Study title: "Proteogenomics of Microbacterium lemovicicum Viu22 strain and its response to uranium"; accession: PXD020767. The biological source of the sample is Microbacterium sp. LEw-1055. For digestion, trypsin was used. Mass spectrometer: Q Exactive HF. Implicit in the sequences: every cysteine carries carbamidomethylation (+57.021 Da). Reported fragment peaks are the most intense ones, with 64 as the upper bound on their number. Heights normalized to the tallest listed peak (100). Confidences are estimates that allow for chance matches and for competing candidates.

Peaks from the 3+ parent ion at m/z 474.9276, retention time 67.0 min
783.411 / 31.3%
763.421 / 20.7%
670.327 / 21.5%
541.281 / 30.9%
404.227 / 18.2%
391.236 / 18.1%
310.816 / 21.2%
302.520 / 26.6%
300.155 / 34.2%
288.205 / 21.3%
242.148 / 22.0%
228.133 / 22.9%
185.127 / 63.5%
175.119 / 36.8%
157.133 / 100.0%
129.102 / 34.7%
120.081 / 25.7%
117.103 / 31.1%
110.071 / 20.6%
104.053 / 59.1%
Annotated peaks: y1+ = 175.119, y4+ = 404.227, y5+ = 541.281, y6+ = 670.327, y7+ = 783.411, b2+ = 228.133, internal LDA = 300.155, imm(H) = 110.071
Ranked matches:
1) VQLDALLEHTGAR - 99%
Modified residues: none
Explained intensity: 33%
Bond coverage: 6 of 12
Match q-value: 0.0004